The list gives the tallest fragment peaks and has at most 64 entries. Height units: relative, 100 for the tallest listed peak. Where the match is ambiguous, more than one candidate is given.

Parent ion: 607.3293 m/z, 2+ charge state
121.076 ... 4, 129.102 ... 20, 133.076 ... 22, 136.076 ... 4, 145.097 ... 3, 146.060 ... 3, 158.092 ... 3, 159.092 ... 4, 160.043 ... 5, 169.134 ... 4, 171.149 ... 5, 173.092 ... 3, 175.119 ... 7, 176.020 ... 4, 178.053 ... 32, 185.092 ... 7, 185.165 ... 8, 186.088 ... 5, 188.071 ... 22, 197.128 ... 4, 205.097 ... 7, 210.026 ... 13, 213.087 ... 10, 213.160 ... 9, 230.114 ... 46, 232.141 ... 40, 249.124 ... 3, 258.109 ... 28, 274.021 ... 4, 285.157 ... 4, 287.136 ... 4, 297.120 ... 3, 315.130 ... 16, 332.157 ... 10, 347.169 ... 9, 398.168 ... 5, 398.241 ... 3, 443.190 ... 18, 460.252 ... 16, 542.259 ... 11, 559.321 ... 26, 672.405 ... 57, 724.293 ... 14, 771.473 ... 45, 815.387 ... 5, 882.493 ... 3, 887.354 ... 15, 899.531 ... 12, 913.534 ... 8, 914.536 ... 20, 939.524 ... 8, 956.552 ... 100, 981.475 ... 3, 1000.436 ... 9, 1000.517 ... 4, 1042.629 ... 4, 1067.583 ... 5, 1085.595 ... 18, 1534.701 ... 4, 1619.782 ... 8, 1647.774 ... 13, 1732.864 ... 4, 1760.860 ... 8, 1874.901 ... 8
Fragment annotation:
| m/z | ion |
|---|---|
| 175.119 | y1 |
| 232.141 | y2 |
| 347.169 | y3 |
| 460.252 | y4 |
| 559.321 | y5 |
| 672.405 | y6 |
| 771.473 | y7 |
| 899.531 | y8 |
| 956.552 | y9 |
| 1085.595 | y10 |
| 258.109 | b2 |
| 315.130 | b3 |
| 443.190 | b4 |
| 542.259 | b5 |
| 158.092 | y1-NH3 |
| 939.524 | y9-NH3 |
| 1067.583 | y10-H2O |
| 297.120 | b3-H2O |
| 230.114 | a2 |
| 287.136 | a3 |
| 185.165 | int VL-CO |
| 186.088 | int GQ |
| 213.160 | int VL |
| 285.157 | int GQV |
| 398.241 | int GQVL |
Candidates:
1. [Carbamidomethyl]-AEGQVLVLDGR (0.85)
2. something else (0.15)
Modifications: carbamidomethylation on the N-terminus | Molecular formula: C51H88N16O18 | Share of listed intensity explained: 61% | Backbone bonds with an ion: 10 of 10 | From protein: Large ribosomal subunit protein uL13 (Rpl13a, P19253) | Taxon: Mus musculus

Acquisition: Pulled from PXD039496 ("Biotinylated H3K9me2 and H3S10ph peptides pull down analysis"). Species sampled: Mus musculus. The sample: strain: EGFP-SSC cell line; material: spermatogonial stem cell lysate; time: 48 h differentiation co-culture; extract: biotin-streptavidin peptide pull-down, on-bead digest. The enzyme used for digestion was trypsin. Spectrometer: Orbitrap Fusion Lumos. Peaks come from MaxQuant's processed lists, in which most multiply charged fragments are given as 1+.